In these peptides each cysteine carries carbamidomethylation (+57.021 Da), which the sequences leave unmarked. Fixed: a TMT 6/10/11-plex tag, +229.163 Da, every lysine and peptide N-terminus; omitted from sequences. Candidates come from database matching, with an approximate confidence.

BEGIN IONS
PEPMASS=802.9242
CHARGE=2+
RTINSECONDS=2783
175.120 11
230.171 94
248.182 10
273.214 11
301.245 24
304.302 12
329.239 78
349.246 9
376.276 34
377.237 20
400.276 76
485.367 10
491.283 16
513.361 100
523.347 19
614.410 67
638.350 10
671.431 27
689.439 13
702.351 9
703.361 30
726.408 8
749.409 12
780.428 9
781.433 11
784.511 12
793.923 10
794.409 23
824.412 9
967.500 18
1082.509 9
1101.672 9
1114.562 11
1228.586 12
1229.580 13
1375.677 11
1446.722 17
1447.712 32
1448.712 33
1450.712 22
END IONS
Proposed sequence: FNFGEEEFK (prob. 0.99)
Calculated mass: 1603.8288 Da; Mass error: +3.1 ppm; Bond coverage: 6 of 8; Observed mass: 1603.834 Da
Assignments:
- 376.276: y1
- 523.347: y2
- 781.433: y4
- 967.500: y6
- 1114.562: y7
- 1228.586: y8
- 377.237: b1
- 491.283: b2
- 638.350: b3
- 824.412: b5
- 1082.509: b7
- 1229.580: b8
- 349.246: a1
- 793.923: p-H2O++
- 794.409: p-NH3++
- 230.171: whole tag

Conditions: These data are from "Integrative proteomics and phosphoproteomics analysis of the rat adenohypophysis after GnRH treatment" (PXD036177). The sample under study is from Rattus norvegicus. Conditions of this sample: material: adenohypophysis; multiplexed conditions: negative control and GnRH (gonadorelin) treated. Protease for the digest: trypsin. Spectra from Q Exactive HF, fragmentation method HCD.